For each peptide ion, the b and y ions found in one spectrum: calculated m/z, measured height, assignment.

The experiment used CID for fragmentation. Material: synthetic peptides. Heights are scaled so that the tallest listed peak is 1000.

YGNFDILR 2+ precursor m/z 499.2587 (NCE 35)
<pre>
m/z: 175.119 | I: 158 (y1);
m/z: 221.092 | I: 325 (b2);
m/z: 288.203 | I: 360 (y2);
m/z: 332.195 | I: 10 (y5(2+));
m/z: 335.135 | I: 314 (b3);
m/z: 389.216 | I: 173 (y6(2+));
m/z: 401.287 | I: 450 (y3);
m/z: 417.727 | I: 25 (y7(2+));
m/z: 482.203 | I: 450 (b4);
m/z: 516.314 | I: 1000 (y4);
m/z: 597.230 | I: 183 (b5);
m/z: 663.382 | I: 701 (y5);
m/z: 710.314 | I: 114 (b6);
m/z: 777.425 | I: 880 (y6);
m/z: 823.398 | I: 92 (b7);
m/z: 834.447 | I: 488 (y7)
</pre>

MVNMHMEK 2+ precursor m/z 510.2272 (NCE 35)
<pre>
m/z: 147.113 | I: 12 (y1);
m/z: 231.116 | I: 174 (b2);
m/z: 276.155 | I: 32 (y2);
m/z: 307.133 | I: 1 (b5(2+));
m/z: 338.151 | I: 1 (y5(2+));
m/z: 345.159 | I: 103 (b3);
m/z: 395.173 | I: 194 (y6(2+));
m/z: 407.196 | I: 107 (y3);
m/z: 444.707 | I: 183 (y7(2+));
m/z: 476.200 | I: 13 (b4);
m/z: 544.255 | I: 138 (y4);
m/z: 613.258 | I: 78 (b5);
m/z: 675.295 | I: 137 (y5);
m/z: 744.299 | I: 78 (b6);
m/z: 789.338 | I: 1000 (y6);
m/z: 873.342 | I: 175 (b7);
m/z: 888.407 | I: 139 (y7)
</pre>

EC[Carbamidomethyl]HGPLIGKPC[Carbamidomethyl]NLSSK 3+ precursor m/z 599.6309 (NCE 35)
<pre>
m/z: 214.073 | I: 3 (b3(2+));
m/z: 234.145 | I: 23 (y2);
m/z: 290.081 | I: 44 (b2);
m/z: 291.110 | I: 3 (b5(2+));
m/z: 321.177 | I: 23 (y3);
m/z: 347.652 | I: 4 (b6(2+));
m/z: 403.197 | I: 357 (y7(2+));
m/z: 404.195 | I: 32 (b7(2+));
m/z: 427.139 | I: 68 (b3);
m/z: 434.261 | I: 15 (y4);
m/z: 467.245 | I: 81 (y8(2+));
m/z: 484.161 | I: 45 (b4);
m/z: 495.755 | I: 269 (y9(2+));
m/z: 496.753 | I: 79 (b9(2+));
m/z: 545.279 | I: 56 (b10(2+));
m/z: 548.304 | I: 22 (y5);
m/z: 552.298 | I: 136 (y10(2+));
m/z: 581.214 | I: 171 (b5);
m/z: 608.840 | I: 12 (y11(2+));
m/z: 625.294 | I: 9 (b11(2+));
m/z: 657.366 | I: 430 (y12(2+));
m/z: 682.316 | I: 9 (b12(2+));
m/z: 685.877 | I: 1000 (y13(2+));
m/z: 694.298 | I: 58 (b6);
m/z: 708.334 | I: 28 (y6);
m/z: 738.858 | I: 20 (b13(2+));
m/z: 754.406 | I: 734 (y14(2+));
m/z: 782.374 | I: 33 (b14(2+));
m/z: 805.387 | I: 819 (y7);
m/z: 807.382 | I: 212 (b7);
m/z: 825.890 | I: 68 (b15(2+));
m/z: 834.421 | I: 46 (y15(2+));
m/z: 864.403 | I: 40 (b8);
m/z: 933.482 | I: 12 (y8);
m/z: 990.504 | I: 76 (y9);
m/z: 992.498 | I: 25 (b9);
m/z: 1103.588 | I: 7 (y10);
m/z: 1216.672 | I: 1 (y11);
m/z: 1313.725 | I: 3 (y12)
</pre>

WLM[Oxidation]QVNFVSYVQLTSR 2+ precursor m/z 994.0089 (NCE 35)
<pre>
m/z: 300.171 | I: 10 (b2);
m/z: 363.199 | I: 92 (y3);
m/z: 447.206 | I: 46 (b3);
m/z: 476.283 | I: 104 (y4);
m/z: 477.256 | I: 32 (y8(2+));
m/z: 575.265 | I: 58 (b4);
m/z: 600.325 | I: 79 (y10(2+));
m/z: 604.341 | I: 390 (y5);
m/z: 657.346 | I: 125 (y11(2+));
m/z: 674.333 | I: 204 (b5);
m/z: 703.410 | I: 272 (y6);
m/z: 788.376 | I: 133 (b6);
m/z: 844.427 | I: 375 (y14(2+));
m/z: 866.473 | I: 300 (y7);
m/z: 935.444 | I: 223 (b7);
m/z: 953.505 | I: 1000 (y8);
m/z: 1034.513 | I: 277 (b8);
m/z: 1052.573 | I: 500 (y9);
m/z: 1121.545 | I: 70 (b9);
m/z: 1199.642 | I: 532 (y10);
m/z: 1284.608 | I: 86 (b10);
m/z: 1313.685 | I: 906 (y11);
m/z: 1383.677 | I: 166 (b11);
m/z: 1412.753 | I: 197 (y12);
m/z: 1511.735 | I: 40 (b12);
m/z: 1540.812 | I: 140 (y13);
m/z: 1624.819 | I: 114 (b13);
m/z: 1687.847 | I: 44 (y14);
m/z: 1725.867 | I: 64 (b14);
m/z: 1812.899 | I: 24 (b15)
</pre>

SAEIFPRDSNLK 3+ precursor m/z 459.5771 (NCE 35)
<pre>
m/z: 130.602 | I: 1 (y2(2+));
m/z: 147.113 | I: 1 (y1);
m/z: 159.076 | I: 68 (b2);
m/z: 231.140 | I: 1 (y4(2+));
m/z: 260.197 | I: 2 (y2);
m/z: 288.119 | I: 32 (b3);
m/z: 366.704 | I: 4 (y6(2+));
m/z: 374.240 | I: 2 (y3);
m/z: 401.203 | I: 30 (b4);
m/z: 401.216 | I: 30 (b7(2+));
m/z: 415.230 | I: 45 (y7(2+));
m/z: 461.272 | I: 1 (y4);
m/z: 488.764 | I: 76 (y8(2+));
m/z: 502.246 | I: 1 (b9(2+));
m/z: 545.306 | I: 147 (y9(2+));
m/z: 548.271 | I: 3 (b5);
m/z: 559.267 | I: 1 (b10(2+));
m/z: 576.299 | I: 2 (y5);
m/z: 609.828 | I: 1000 (y10(2+));
m/z: 615.809 | I: 1 (b11(2+));
m/z: 645.324 | I: 37 (b6);
m/z: 645.346 | I: 37 (y11(2+));
m/z: 732.400 | I: 1 (y6);
m/z: 829.453 | I: 1 (y7);
m/z: 976.521 | I: 1 (y8);
m/z: 1089.605 | I: 1 (y9);
m/z: 1117.527 | I: 1 (b10)
</pre>

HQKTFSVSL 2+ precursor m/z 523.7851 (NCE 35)
<pre>
m/z: 219.134 | I: 744 (y2);
m/z: 248.137 | I: 100 (b4(2+));
m/z: 266.125 | I: 434 (b2);
m/z: 318.202 | I: 106 (y3);
m/z: 321.672 | I: 55 (b5(2+));
m/z: 365.188 | I: 74 (b6(2+));
m/z: 394.220 | I: 135 (b3);
m/z: 405.234 | I: 39 (y4);
m/z: 414.722 | I: 863 (b7(2+));
m/z: 455.256 | I: 69 (y8(2+));
m/z: 458.238 | I: 626 (b8(2+));
m/z: 495.267 | I: 85 (b4);
m/z: 552.303 | I: 39 (y5);
m/z: 642.336 | I: 191 (b5);
m/z: 653.350 | I: 49 (y6);
m/z: 729.368 | I: 243 (b6);
m/z: 781.445 | I: 1000 (y7);
m/z: 828.436 | I: 876 (b7);
m/z: 909.504 | I: 800 (y8);
m/z: 915.468 | I: 25 (b8)
</pre>

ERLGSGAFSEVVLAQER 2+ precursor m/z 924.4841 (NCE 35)
<pre>
m/z: 286.151 | I: 22 (b2);
m/z: 304.162 | I: 13 (y2);
m/z: 399.235 | I: 12 (b3);
m/z: 409.711 | I: 6 (b8(2+));
m/z: 432.220 | I: 36 (y3);
m/z: 453.227 | I: 5 (b9(2+));
m/z: 456.257 | I: 11 (b4);
m/z: 472.264 | I: 4 (y8(2+));
m/z: 503.257 | I: 85 (y4);
m/z: 517.749 | I: 7 (b10(2+));
m/z: 543.289 | I: 19 (b5);
m/z: 567.283 | I: 26 (b11(2+));
m/z: 589.314 | I: 3 (y10(2+));
m/z: 600.310 | I: 39 (b6);
m/z: 616.341 | I: 120 (y5);
m/z: 653.344 | I: 11 (y12(2+));
m/z: 671.347 | I: 26 (b7);
m/z: 673.359 | I: 10 (b13(2+));
m/z: 708.878 | I: 25 (b14(2+));
m/z: 715.410 | I: 92 (y6);
m/z: 725.370 | I: 18 (y14(2+));
m/z: 772.907 | I: 9 (b15(2+));
m/z: 814.478 | I: 193 (y7);
m/z: 818.416 | I: 43 (b8);
m/z: 837.428 | I: 14 (b16(2+));
m/z: 859.963 | I: 1000 (y16(2+));
m/z: 905.448 | I: 41 (b9);
m/z: 943.521 | I: 52 (y8);
m/z: 1030.553 | I: 141 (y9);
m/z: 1034.490 | I: 143 (b10);
m/z: 1133.559 | I: 81 (b11);
m/z: 1177.621 | I: 130 (y10);
m/z: 1232.627 | I: 121 (b12);
m/z: 1248.658 | I: 54 (y11);
m/z: 1305.680 | I: 69 (y12);
m/z: 1345.711 | I: 101 (b13);
m/z: 1392.712 | I: 42 (y13);
m/z: 1416.748 | I: 135 (b14);
m/z: 1449.733 | I: 75 (y14);
m/z: 1544.807 | I: 44 (b15);
m/z: 1562.817 | I: 99 (y15);
m/z: 1673.849 | I: 125 (b16)
</pre>

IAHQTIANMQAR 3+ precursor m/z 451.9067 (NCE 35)
<pre>
m/z: 161.597 | I: 3 (b3(2+));
m/z: 175.119 | I: 265 (y1);
m/z: 185.128 | I: 39 (b2);
m/z: 187.611 | I: 47 (y3(2+));
m/z: 225.627 | I: 22 (b4(2+));
m/z: 246.156 | I: 280 (y2);
m/z: 253.131 | I: 120 (y4(2+));
m/z: 276.150 | I: 83 (b5(2+));
m/z: 310.153 | I: 542 (y5(2+));
m/z: 322.187 | I: 94 (b3);
m/z: 332.692 | I: 486 (b6(2+));
m/z: 345.671 | I: 432 (y6(2+));
m/z: 368.211 | I: 404 (b7(2+));
m/z: 374.215 | I: 1000 (y3);
m/z: 402.213 | I: 146 (y7(2+));
m/z: 425.233 | I: 457 (b8(2+));
m/z: 490.753 | I: 342 (b9(2+));
m/z: 505.255 | I: 606 (y4);
m/z: 516.766 | I: 64 (y9(2+));
m/z: 551.294 | I: 345 (b5);
m/z: 554.782 | I: 110 (b10(2+));
m/z: 585.296 | I: 72 (y10(2+));
m/z: 590.301 | I: 72 (b11(2+));
m/z: 619.298 | I: 822 (y5);
m/z: 664.378 | I: 431 (b6);
m/z: 690.335 | I: 660 (y6);
m/z: 735.415 | I: 286 (b7);
m/z: 803.419 | I: 17 (y7);
m/z: 849.458 | I: 113 (b8);
m/z: 980.498 | I: 13 (b9)
</pre>

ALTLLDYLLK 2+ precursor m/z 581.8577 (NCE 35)
<pre>
m/z: 185.128 | I: 129 (b2);
m/z: 260.197 | I: 123 (y2);
m/z: 286.176 | I: 239 (b3);
m/z: 373.281 | I: 56 (y3);
m/z: 382.731 | I: 2 (y6(2+));
m/z: 399.260 | I: 179 (b4);
m/z: 489.797 | I: 496 (y8(2+));
m/z: 512.344 | I: 314 (b5);
m/z: 536.344 | I: 155 (y4);
m/z: 546.339 | I: 28 (y9(2+));
m/z: 627.371 | I: 95 (b6);
m/z: 651.371 | I: 625 (y5);
m/z: 764.455 | I: 941 (y6);
m/z: 790.435 | I: 58 (b7);
m/z: 877.539 | I: 356 (y7);
m/z: 903.519 | I: 173 (b8);
m/z: 978.587 | I: 1000 (y8);
m/z: 1016.603 | I: 212 (b9);
m/z: 1091.671 | I: 2 (y9)
</pre>

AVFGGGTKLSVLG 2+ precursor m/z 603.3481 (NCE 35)
<pre>
m/z: 171.113 | I: 2 (b2);
m/z: 189.123 | I: 84 (y2);
m/z: 288.192 | I: 18 (y3);
m/z: 318.181 | I: 34 (b3);
m/z: 359.229 | I: 1 (y7(2+));
m/z: 359.698 | I: 1 (b8(2+));
m/z: 375.203 | I: 44 (b4);
m/z: 375.224 | I: 44 (y4);
m/z: 416.240 | I: 7 (b9(2+));
m/z: 416.250 | I: 7 (y9(2+));
m/z: 432.224 | I: 23 (b5);
m/z: 459.756 | I: 27 (b10(2+));
m/z: 488.308 | I: 28 (y5);
m/z: 489.246 | I: 28 (b6);
m/z: 509.290 | I: 325 (b11(2+));
m/z: 518.295 | I: 413 (y11(2+));
m/z: 565.832 | I: 1000 (b12(2+));
m/z: 590.293 | I: 37 (b7);
m/z: 616.403 | I: 41 (y6);
m/z: 717.451 | I: 34 (y7);
m/z: 718.388 | I: 53 (b8);
m/z: 774.472 | I: 43 (y8);
m/z: 831.472 | I: 141 (b9);
m/z: 831.493 | I: 141 (y9);
m/z: 888.515 | I: 108 (y10);
m/z: 918.504 | I: 90 (b10);
m/z: 1017.573 | I: 678 (b11);
m/z: 1035.583 | I: 73 (y11);
m/z: 1130.657 | I: 1 (b12)
</pre>

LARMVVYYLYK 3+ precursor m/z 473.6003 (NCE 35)
<pre>
m/z: 147.113 | I: 14 (y1);
m/z: 171.118 | I: 11 (b3(2+));
m/z: 185.128 | I: 32 (b2);
m/z: 212.134 | I: 6 (y3(2+));
m/z: 236.639 | I: 11 (b4(2+));
m/z: 286.173 | I: 178 (b5(2+));
m/z: 293.665 | I: 87 (y4(2+));
m/z: 310.176 | I: 133 (y2);
m/z: 335.707 | I: 528 (b6(2+));
m/z: 341.230 | I: 43 (b3);
m/z: 375.197 | I: 647 (y5(2+));
m/z: 417.239 | I: 292 (b7(2+));
m/z: 423.260 | I: 240 (y3);
m/z: 424.731 | I: 245 (y6(2+));
m/z: 498.770 | I: 94 (b8(2+));
m/z: 555.312 | I: 105 (b9(2+));
m/z: 571.338 | I: 434 (b5);
m/z: 586.324 | I: 543 (y4);
m/z: 617.836 | I: 144 (y9(2+));
m/z: 636.844 | I: 26 (b10(2+));
m/z: 653.355 | I: 139 (y10(2+));
m/z: 670.407 | I: 392 (b6);
m/z: 749.387 | I: 1000 (y5);
m/z: 833.470 | I: 87 (b7);
m/z: 848.455 | I: 211 (y6);
m/z: 947.524 | I: 5 (y7);
m/z: 996.534 | I: 15 (b8);
m/z: 1078.564 | I: 1 (y8);
m/z: 1109.618 | I: 3 (b9)
</pre>

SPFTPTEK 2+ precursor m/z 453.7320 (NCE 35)
<pre>
m/z: 147.113 | I: 23 (y1);
m/z: 185.092 | I: 236 (b2);
m/z: 237.632 | I: 10 (y4(2+));
m/z: 276.155 | I: 16 (y2);
m/z: 288.155 | I: 7 (y5(2+));
m/z: 332.160 | I: 167 (b3);
m/z: 361.690 | I: 298 (y6(2+));
m/z: 377.203 | I: 14 (y3);
m/z: 410.216 | I: 1000 (y7(2+));
m/z: 433.208 | I: 157 (b4);
m/z: 474.256 | I: 544 (y4);
m/z: 530.261 | I: 2 (b5);
m/z: 575.304 | I: 502 (y5);
m/z: 631.309 | I: 9 (b6);
m/z: 722.372 | I: 956 (y6);
m/z: 760.351 | I: 45 (b7);
m/z: 819.425 | I: 16 (y7)
</pre>

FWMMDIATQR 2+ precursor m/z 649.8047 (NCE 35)
<pre>
m/z: 303.178 | I: 36 (y2);
m/z: 334.155 | I: 512 (b2);
m/z: 352.190 | I: 1 (y6(2+));
m/z: 404.225 | I: 259 (y3);
m/z: 417.711 | I: 2 (y7(2+));
m/z: 465.195 | I: 213 (b3);
m/z: 475.262 | I: 299 (y4);
m/z: 483.231 | I: 25 (y8(2+));
m/z: 576.270 | I: 66 (y9(2+));
m/z: 588.346 | I: 134 (y5);
m/z: 596.236 | I: 78 (b4);
m/z: 703.373 | I: 324 (y6);
m/z: 711.263 | I: 91 (b5);
m/z: 824.347 | I: 156 (b6);
m/z: 834.414 | I: 491 (y7);
m/z: 895.384 | I: 170 (b7);
m/z: 965.454 | I: 1000 (y8);
m/z: 996.432 | I: 31 (b8);
m/z: 1124.490 | I: 28 (b9);
m/z: 1151.534 | I: 11 (y9)
</pre>

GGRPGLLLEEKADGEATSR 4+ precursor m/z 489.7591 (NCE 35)
<pre>
m/z: 175.119 | I: 11 (y1);
m/z: 182.103 | I: 17 (y3(2+));
m/z: 213.116 | I: 8 (b5(2+));
m/z: 217.622 | I: 66 (y4(2+));
m/z: 262.151 | I: 63 (y2);
m/z: 269.658 | I: 24 (b6(2+));
m/z: 271.151 | I: 25 (b3);
m/z: 282.143 | I: 9 (y5(2+));
m/z: 310.654 | I: 29 (y6(2+));
m/z: 312.158 | I: 193 (y9(3+));
m/z: 326.200 | I: 579 (b7(2+));
m/z: 355.172 | I: 14 (y10(3+));
m/z: 363.199 | I: 236 (y3);
m/z: 368.167 | I: 12 (y7(2+));
m/z: 368.204 | I: 12 (b4);
m/z: 382.742 | I: 1000 (b8(2+));
m/z: 384.224 | I: 27 (b11(3+));
m/z: 398.186 | I: 56 (y11(3+));
m/z: 403.686 | I: 29 (y8(2+));
m/z: 425.226 | I: 46 (b5);
m/z: 434.236 | I: 227 (y4);
m/z: 435.881 | I: 584 (y12(3+));
m/z: 446.245 | I: 66 (b13(3+));
m/z: 447.264 | I: 377 (b9(2+));
m/z: 465.253 | I: 47 (b14(3+));
m/z: 467.733 | I: 208 (y9(2+));
m/z: 473.576 | I: 152 (y13(3+));
m/z: 508.267 | I: 233 (b15(3+));
m/z: 511.270 | I: 3 (y14(3+));
m/z: 511.785 | I: 59 (b10(2+));
m/z: 530.277 | I: 18 (y15(3+));
m/z: 532.254 | I: 495 (y10(2+));
m/z: 538.310 | I: 138 (b6);
m/z: 562.628 | I: 40 (y16(3+));
m/z: 563.278 | I: 11 (y5);
m/z: 565.628 | I: 92 (b17(3+));
m/z: 575.833 | I: 20 (b11(2+));
m/z: 594.639 | I: 29 (b18(3+));
m/z: 596.776 | I: 646 (y11(2+));
m/z: 611.351 | I: 71 (b12(2+));
m/z: 614.662 | I: 48 (y17(3+));
m/z: 620.300 | I: 80 (y6);
m/z: 651.394 | I: 345 (b7);
m/z: 653.318 | I: 747 (y12(2+));
m/z: 668.865 | I: 55 (b13(2+));
m/z: 697.375 | I: 51 (b14(2+));
m/z: 709.860 | I: 24 (y13(2+));
m/z: 761.897 | I: 421 (b15(2+));
m/z: 764.478 | I: 52 (b8);
m/z: 766.402 | I: 5 (y14(2+));
m/z: 797.415 | I: 56 (b16(2+));
m/z: 806.364 | I: 11 (y8);
m/z: 843.439 | I: 1 (y16(2+));
m/z: 893.520 | I: 4 (b9);
m/z: 934.459 | I: 1 (y9);
m/z: 1022.563 | I: 2 (b10);
m/z: 1150.658 | I: 1 (b11)
</pre>